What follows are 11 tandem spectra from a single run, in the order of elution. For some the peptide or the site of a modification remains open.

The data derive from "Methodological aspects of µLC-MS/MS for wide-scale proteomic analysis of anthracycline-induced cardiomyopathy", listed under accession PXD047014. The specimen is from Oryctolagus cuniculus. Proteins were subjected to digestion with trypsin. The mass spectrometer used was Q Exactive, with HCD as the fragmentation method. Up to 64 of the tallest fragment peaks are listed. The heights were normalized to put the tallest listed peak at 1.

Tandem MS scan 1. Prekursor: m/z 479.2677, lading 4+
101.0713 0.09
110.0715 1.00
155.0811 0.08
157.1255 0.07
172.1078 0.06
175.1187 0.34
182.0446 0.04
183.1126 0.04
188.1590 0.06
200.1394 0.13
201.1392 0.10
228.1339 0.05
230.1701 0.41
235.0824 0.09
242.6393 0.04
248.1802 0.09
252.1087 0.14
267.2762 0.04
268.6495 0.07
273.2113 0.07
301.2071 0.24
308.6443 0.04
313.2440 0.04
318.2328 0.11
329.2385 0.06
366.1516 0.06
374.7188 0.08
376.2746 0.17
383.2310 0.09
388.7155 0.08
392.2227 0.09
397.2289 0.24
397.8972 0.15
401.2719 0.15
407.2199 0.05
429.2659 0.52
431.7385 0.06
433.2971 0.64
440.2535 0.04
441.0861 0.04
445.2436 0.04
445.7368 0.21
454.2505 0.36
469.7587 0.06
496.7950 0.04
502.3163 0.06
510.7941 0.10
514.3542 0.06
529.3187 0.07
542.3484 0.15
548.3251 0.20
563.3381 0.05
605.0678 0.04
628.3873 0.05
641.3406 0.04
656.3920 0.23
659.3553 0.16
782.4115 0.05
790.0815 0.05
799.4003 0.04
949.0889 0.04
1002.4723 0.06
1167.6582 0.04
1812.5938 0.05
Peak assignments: 376.2746: y1 | 433.2971: y2 | 548.3251: y3 | 301.2071: b1 | 429.2659: b2 | 542.3484: b3 | 656.3920: b4 | 397.2289: b5^2 | 454.2505: b6^2 | 510.7941: b7^2 | 659.3553: y4-17 | 388.7155: b5-17^2 | 445.2436: b6-18^2 | 445.7368: b6-17^2 | 273.2113: a1 | 401.2719: a2 | 514.3542: a3 | 200.1394: IN-28 internal | 228.1339: IN internal | 252.1087: NH internal | 366.1516: NHN internal | 101.0713: immonium Q | 110.0715: immonium H | 230.1701: cleaved tag
Rank 1: [TMT6plex]-AQINHNIAM[Oxidation]QN[Deamidated]GK[TMT6plex] (85%) / other (15%)

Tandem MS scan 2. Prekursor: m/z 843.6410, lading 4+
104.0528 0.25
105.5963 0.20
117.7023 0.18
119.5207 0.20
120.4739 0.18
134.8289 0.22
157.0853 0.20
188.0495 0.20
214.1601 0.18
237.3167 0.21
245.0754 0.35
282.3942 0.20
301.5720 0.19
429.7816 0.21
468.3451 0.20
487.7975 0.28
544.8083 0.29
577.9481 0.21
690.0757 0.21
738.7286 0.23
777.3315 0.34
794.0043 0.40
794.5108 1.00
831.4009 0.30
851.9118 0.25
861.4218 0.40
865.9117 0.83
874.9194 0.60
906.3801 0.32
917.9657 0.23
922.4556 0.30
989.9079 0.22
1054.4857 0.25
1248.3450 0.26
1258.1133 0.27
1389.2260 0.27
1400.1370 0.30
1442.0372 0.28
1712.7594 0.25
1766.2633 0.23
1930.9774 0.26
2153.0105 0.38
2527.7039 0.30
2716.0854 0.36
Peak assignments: 777.3315: y6 | 906.3801: y7 | 429.7816: b3^2 | 544.8083: b5^2 | 831.4009: b10^2 | 874.9194: b11^2 | 1054.4857: b14^2 | 865.9117: b11-18^2 | 922.4556: b12-18^2 | 104.0528: immonium M
Rank 1: [TMT6plex]-K[TMT6plex]RDDDEEEEGSIMN[Deamidated]GSTIEDEEQTR (85%) / other (15%)

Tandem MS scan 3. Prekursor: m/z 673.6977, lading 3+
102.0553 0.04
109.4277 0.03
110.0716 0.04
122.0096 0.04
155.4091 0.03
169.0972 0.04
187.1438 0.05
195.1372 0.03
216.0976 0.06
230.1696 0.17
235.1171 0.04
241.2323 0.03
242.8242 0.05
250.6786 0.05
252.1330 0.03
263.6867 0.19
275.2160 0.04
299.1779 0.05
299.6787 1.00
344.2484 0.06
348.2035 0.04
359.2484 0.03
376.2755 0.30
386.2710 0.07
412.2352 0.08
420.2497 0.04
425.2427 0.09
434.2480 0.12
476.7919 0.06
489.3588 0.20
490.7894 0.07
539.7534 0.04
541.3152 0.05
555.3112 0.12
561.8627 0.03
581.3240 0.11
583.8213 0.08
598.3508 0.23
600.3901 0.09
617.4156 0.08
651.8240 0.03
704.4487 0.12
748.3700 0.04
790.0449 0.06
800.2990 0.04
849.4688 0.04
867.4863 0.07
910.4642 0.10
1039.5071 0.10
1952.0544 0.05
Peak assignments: 376.2755: y1 | 489.3588: y2 | 617.4156: y3 | 704.4487: y4 | 910.4642: y6 | 1039.5071: y7 | 386.2710: b1 | 598.3508: b3 | 299.6787: b3^2 | 348.2035: b4^2 | 867.4863: b6 | 434.2480: b6^2 | 490.7894: b7^2 | 555.3112: b8^2 | 583.8213: b9^2 | 359.2484: y1-17 | 600.3901: y3-17 | 581.3240: b3-17 | 849.4688: b6-18 | 425.2427: b6-18^2 | 169.0972: PA internal | 216.0976: SQ internal | 102.0553: immonium E | 230.1696: cleaved tag
Rank 1: [TMT6plex]-RPDPATIEGC[Methylthio]SQLK[TMT6plex] (99%)

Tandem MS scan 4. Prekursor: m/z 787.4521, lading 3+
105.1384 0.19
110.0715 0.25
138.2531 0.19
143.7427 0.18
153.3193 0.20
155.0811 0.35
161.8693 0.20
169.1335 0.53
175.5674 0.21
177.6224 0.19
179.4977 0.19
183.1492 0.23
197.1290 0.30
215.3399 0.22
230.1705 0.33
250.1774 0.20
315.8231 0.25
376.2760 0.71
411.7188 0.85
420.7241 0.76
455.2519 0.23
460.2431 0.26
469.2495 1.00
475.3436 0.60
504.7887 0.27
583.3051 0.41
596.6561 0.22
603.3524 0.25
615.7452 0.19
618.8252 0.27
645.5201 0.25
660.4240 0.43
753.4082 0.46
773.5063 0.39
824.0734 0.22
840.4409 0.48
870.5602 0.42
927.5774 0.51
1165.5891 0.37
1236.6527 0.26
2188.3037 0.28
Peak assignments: 376.2760: y1 | 475.3436: y2 | 660.4240: y4 | 773.5063: y5 | 870.5602: y6 | 927.5774: y7 | 753.4082: b5 | 840.4409: b6 | 420.7241: b6^2 | 469.2495: b7^2 | 583.3051: b9^2 | 618.8252: b10^2 | 411.7188: b6-18^2 | 460.2431: b7-18^2 | 155.0811: GP internal | 169.1335: PV-28 internal | 197.1290: PV internal | 110.0715: immonium H | 230.1705: cleaved tag
Rank 1: [TMT6plex]-LTHGDSPVEAPVGPLGQVK[TMT6plex] selected as M+1 (99%)

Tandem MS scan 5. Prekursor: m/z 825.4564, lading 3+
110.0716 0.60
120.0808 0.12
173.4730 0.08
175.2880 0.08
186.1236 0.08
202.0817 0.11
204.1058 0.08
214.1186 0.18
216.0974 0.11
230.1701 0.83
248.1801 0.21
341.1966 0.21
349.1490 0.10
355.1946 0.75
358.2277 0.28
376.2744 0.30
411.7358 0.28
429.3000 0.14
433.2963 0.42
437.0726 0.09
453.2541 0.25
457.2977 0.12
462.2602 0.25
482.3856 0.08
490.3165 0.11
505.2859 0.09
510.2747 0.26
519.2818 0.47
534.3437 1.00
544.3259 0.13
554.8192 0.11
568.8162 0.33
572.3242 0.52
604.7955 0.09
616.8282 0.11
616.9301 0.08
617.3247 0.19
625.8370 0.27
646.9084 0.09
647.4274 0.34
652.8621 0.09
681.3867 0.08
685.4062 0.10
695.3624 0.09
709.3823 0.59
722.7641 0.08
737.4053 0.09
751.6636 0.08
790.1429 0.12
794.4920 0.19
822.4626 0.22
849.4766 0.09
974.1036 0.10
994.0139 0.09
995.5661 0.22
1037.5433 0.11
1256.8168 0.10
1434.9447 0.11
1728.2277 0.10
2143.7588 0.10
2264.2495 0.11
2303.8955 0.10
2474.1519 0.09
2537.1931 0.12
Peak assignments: 376.2744: y1 | 433.2963: y2 | 534.3437: y3 | 647.4274: y4 | 794.4920: y5 | 995.5661: y7 | 572.3242: b3 | 709.3823: b4 | 355.1946: b4^2 | 822.4626: b5 | 411.7358: b5^2 | 462.2602: b6^2 | 519.2818: b7^2 | 568.8162: b8^2 | 625.8370: b9^2 | 453.2541: b6-18^2 | 510.2747: b7-18^2 | 616.8282: b9-18^2 | 617.3247: b9-17^2 | 544.3259: a3 | 681.3867: a4 | 186.1236: NV-28 internal | 202.0817: SN internal | 214.1186: NV internal | 216.0974: TN internal | 349.1490: SNF internal | 110.0716: immonium H | 120.0808: immonium F | 230.1701: cleaved tag
Rank 1: [TMT6plex]-VNEHITNVNVESNFITGK[TMT6plex] selected as M+1 (99%)

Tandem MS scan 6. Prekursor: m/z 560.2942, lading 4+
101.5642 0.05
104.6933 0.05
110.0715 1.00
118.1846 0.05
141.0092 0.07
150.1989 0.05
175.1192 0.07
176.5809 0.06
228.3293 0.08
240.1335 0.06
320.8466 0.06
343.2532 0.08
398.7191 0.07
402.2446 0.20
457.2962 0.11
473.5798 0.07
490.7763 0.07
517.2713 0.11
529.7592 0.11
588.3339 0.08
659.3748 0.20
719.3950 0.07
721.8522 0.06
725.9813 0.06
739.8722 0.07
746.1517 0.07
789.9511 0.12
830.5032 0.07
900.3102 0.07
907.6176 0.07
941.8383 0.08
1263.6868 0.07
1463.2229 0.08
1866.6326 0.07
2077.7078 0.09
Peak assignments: 175.1192: y1 | 402.2446: y4 | 517.2713: y5 | 343.2532: b1 | 457.2962: b2 | 588.3339: b3 | 659.3748: b4 | 398.7191: b5^2 | 529.7592: b7^2 | 110.0715: immonium H
Rank 1: [TMT6plex]-INMAHLC[Methylthio]VIGSHAVN[Deamidated]GVAR (80%) / other (20%)

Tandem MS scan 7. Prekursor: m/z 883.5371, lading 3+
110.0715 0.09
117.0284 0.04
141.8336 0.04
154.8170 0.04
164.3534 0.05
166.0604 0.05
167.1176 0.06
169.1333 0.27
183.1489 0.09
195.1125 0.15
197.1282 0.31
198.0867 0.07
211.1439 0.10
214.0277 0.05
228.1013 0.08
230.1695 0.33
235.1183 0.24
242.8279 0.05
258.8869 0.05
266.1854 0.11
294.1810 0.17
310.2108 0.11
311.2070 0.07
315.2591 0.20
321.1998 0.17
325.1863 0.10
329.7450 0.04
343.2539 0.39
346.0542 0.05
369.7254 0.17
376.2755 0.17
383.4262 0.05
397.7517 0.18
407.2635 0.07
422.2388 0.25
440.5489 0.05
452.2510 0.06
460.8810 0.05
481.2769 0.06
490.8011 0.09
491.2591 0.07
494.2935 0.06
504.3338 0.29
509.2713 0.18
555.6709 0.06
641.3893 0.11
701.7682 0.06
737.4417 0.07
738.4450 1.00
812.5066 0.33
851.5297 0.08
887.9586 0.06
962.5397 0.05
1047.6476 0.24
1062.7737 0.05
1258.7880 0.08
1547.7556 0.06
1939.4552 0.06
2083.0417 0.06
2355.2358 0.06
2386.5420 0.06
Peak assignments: 376.2755: y1 | 504.3338: y2 | 641.3893: y3 | 321.1998: y3^2 | 738.4450: y4 | 369.7254: y4^2 | 851.5297: y5 | 1047.6476: y7 | 343.2539: b1 | 812.5066: b6 | 315.2591: a1 | 167.1176: PP-28 internal | 169.1333: PV-28 internal | 183.1489: PI-28 internal | 195.1125: PP internal | 197.1282: PV internal | 211.1439: PI internal | 235.1183: PH internal | 294.1810: PPV internal | 310.2108: LPV internal | 325.1863: PVQ internal | 407.2635: PLPV internal | 422.2388: PPVQ internal | 509.2713: PPVQS internal | 110.0715: immonium H | 230.1695: cleaved tag
Rank 1: [TMT6plex]-IPISTAAPPVQSPLPVIPHQK[TMT6plex] (90%)

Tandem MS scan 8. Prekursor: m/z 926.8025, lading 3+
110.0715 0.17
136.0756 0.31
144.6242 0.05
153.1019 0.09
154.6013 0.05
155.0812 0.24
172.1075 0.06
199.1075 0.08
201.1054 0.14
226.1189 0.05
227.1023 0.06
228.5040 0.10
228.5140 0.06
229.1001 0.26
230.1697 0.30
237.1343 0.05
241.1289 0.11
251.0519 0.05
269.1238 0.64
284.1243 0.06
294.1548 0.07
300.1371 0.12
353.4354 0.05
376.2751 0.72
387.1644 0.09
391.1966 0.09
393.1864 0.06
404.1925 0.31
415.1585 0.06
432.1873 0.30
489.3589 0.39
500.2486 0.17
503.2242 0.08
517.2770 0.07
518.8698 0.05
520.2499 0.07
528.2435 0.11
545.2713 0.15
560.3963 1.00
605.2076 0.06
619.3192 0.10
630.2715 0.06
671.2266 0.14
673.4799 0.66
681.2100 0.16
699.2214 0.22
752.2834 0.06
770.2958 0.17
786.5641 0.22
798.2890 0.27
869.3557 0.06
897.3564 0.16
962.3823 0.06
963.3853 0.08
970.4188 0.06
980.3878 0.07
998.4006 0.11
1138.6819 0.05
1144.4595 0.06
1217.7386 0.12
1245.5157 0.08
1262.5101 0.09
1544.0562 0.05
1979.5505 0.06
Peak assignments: 376.2751: y1 | 489.3589: y2 | 560.3963: y3 | 673.4799: y4 | 786.5641: y5 | 1217.7386: y9 | 699.2214: b6 | 798.2890: b7 | 897.3564: b8 | 998.4006: b9 | 1262.5101: b11 | 681.2100: b6-18 | 980.3878: b9-18 | 251.0519: a2 | 671.2266: a6 | 770.2958: a7 | 155.0812: PG internal | 199.1075: TP internal | 201.1054: PM-28 internal | 226.1189: APG internal | 227.1023: PE internal | 229.1001: PM internal | 237.1343: HV internal | 269.1238: PGN internal | 284.1243: PEG internal | 294.1548: GHV internal | 300.1371: PMA internal | 391.1966: NYL internal | 432.1873: PGNY internal | 520.2499: PEGHV internal | 545.2713: PGNYL internal | 619.3192: PEGHVV internal | 110.0715: immonium H | 136.0756: immonium Y | 230.1697: cleaved tag
Rank 1: EC[Methylthio]PEGHVVTYTPMAPGNYLIAIK[TMT6plex] (98%)

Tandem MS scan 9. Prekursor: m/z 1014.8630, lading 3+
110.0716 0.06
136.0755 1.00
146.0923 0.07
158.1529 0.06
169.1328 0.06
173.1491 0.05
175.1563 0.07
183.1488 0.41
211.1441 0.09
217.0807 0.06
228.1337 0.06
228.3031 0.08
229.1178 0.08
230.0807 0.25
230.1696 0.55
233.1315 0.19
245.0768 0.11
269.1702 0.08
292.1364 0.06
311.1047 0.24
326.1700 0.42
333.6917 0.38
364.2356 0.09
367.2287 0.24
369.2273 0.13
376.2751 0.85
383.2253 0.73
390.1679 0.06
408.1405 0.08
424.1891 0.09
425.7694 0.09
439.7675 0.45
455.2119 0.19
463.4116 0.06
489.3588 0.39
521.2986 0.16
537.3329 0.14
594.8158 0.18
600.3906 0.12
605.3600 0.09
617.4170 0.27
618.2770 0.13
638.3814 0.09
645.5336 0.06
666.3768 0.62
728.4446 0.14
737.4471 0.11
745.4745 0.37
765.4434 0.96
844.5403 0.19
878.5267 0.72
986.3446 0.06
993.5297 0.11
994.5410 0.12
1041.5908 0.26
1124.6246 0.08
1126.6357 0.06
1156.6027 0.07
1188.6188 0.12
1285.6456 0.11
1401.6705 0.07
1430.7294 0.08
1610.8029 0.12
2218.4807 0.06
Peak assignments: 376.2751: y1 | 489.3588: y2 | 617.4170: y3 | 745.4745: y4 | 844.5403: y5 | 1156.6027: y7 | 1285.6456: y8 | 1610.8029: y11 | 367.2287: b1 | 537.3329: b3 | 269.1702: b3^2 | 666.3768: b4 | 333.6917: b4^2 | 765.4434: b5 | 383.2253: b5^2 | 878.5267: b6 | 439.7675: b6^2 | 1041.5908: b7 | 521.2986: b7^2 | 1188.6188: b8 | 594.8158: b8^2 | 600.3906: y3-17 | 728.4446: y4-17 | 1124.6246: b8-64 | 638.3814: a4 | 737.4471: a5 | 183.1488: PI-28 internal | 211.1441: PI internal | 217.0807: DE-28 internal | 228.1337: VQ internal | 229.1178: EV internal | 245.0768: DE internal | 311.1047: YM[Oxidation] internal | 326.1700: PID internal | 390.1679: M[Oxidation]IE internal | 408.1405: DEY internal | 424.1891: IYM[Oxidation] internal | 455.2119: EPID internal | 618.2770: PIDEY internal | 110.0716: immonium H | 136.0755: immonium Y | 230.1696: cleaved tag
Rank 1: [TMT6plex]-HGLEVIYM[Oxidation]IEPIDEYC[Methylthio]VQQLK[TMT6plex] selected as M+2 (99%)

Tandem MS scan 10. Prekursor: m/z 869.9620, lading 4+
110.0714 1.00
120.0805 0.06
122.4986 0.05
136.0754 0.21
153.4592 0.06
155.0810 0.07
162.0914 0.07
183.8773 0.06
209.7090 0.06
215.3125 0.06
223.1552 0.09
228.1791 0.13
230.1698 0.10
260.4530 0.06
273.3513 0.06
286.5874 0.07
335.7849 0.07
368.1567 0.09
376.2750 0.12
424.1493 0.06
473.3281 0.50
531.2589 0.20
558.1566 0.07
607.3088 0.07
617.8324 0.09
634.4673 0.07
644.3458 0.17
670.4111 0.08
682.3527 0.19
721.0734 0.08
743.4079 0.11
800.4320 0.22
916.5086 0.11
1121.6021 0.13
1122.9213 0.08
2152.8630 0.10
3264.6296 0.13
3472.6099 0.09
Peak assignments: 376.2750: y1 | 473.3281: y2 | 916.5086: y5 | 531.2589: b3 | 644.3458: b4 | 743.4079: b5 | 800.4320: b6 | 617.8324: b10^2 | 682.3527: b11^2 | 155.0810: GP internal | 368.1567: THE internal | 110.0714: immonium H | 120.0805: immonium F | 230.1698: cleaved tag
Rank 1: [TMT6plex]-ADDIVGPVTHEIFENNVVHLMWQEPK[TMT6plex] selected as M+1 (85%) / other (15%)

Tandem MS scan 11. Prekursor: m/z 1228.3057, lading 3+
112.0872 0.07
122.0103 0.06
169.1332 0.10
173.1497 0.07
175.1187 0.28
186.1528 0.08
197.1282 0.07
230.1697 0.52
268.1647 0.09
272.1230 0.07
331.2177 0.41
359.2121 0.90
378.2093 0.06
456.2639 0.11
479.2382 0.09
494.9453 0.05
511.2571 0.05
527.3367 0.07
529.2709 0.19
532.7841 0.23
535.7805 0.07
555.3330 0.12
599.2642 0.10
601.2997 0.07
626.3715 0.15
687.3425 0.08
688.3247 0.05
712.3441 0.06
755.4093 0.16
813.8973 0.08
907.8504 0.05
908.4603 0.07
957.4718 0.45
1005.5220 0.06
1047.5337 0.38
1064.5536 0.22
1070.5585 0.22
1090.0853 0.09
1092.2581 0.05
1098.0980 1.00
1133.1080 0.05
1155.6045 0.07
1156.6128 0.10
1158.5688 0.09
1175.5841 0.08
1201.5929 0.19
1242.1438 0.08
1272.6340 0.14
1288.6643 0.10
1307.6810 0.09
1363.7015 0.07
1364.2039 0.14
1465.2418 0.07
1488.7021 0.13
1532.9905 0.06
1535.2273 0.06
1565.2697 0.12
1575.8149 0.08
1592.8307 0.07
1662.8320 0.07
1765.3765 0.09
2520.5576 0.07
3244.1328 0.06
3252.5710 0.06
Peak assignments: 175.1187: y1 | 529.2709: y4 | 1064.5536: y9 | 532.7841: y9^2 | 1592.8307: y14 | 1098.0980: y20^2 | 1155.6045: y21^2 | 1363.7015: y25^2 | 1662.8320: y31^2 | 359.2121: b1 | 456.2639: b2 | 555.3330: b3 | 626.3715: b4 | 755.4093: b5 | 957.4718: b7 | 1070.5585: b8 | 1201.5929: b9 | 1272.6340: b10 | 1488.7021: b12 | 511.2571: y4-18 | 1047.5337: y9-17 | 1175.5841: y10-17 | 1288.6643: y11-17 | 1575.8149: y14-17 | 331.2177: a1 | 527.3367: a3 | 169.1332: PV-28 internal | 197.1282: PV internal | 268.1647: PVA internal | 272.1230: N[Deamidated]GV internal | 599.2642: PVAESD internal | 112.0872: immonium R-17 | 230.1697: cleaved tag | 1364.2039: y25^2 isotope
Rank 1: [TMT6plex]-EPVAESDIMATN[Deamidated]GVVYAITSVLQPPANRPQER (90%)